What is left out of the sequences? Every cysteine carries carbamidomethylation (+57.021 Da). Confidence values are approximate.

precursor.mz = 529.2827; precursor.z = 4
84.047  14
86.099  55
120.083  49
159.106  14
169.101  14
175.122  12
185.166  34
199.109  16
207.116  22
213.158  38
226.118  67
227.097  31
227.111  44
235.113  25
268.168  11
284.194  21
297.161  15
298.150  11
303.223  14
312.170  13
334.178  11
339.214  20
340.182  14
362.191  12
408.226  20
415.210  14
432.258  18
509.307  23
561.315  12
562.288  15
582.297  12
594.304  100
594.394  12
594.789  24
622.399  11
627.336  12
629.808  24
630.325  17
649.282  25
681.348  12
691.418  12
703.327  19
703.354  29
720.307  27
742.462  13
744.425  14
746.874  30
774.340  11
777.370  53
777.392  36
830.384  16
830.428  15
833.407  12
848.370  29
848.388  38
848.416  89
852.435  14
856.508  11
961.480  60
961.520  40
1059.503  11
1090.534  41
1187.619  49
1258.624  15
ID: VLAPQISFAPEIASEEERK
Posterior probability: 99%
PTMs: none | Molecular formula: C94H152N24O31 | Precursor mass error: -1.8 ppm | Backbone bonds with an ion: 12 of 18 | Protein: Ribosyldihydronicotinamide dehydrogenase [quinone] (NQO2, P16083) | Location: 184-202 | Organism: Homo sapiens | Precursor neutral mass: 2113.102 Da | Order not fixed by the main ion series: V1-L2, P4-Q5, S14-E16, E17-K19
Peak identities:
- 86.099: immonium L/I
- 120.083: immonium F
- 185.166: a2
- 213.158: b2
- 226.118: internal PQ
- 284.194: b3
- 432.258: y3
- 509.307: b5
- 594.304: y10 2+
- 594.394: a6
- 622.399: b6
- 629.808: y11 2+
- 691.418: b7-H2O
- 703.354: y12 2+
- 746.874: y13 2+
- 777.370: y6
- 830.384: y7-H2O
- 848.416: y7
- 856.508: b8
- 961.480: y8
- 1090.534: y9
- 1258.624: y11

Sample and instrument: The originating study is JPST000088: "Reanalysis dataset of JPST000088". Derived from Homo sapiens. Enzyme: trypsin. The data come from TripleTOF 5600.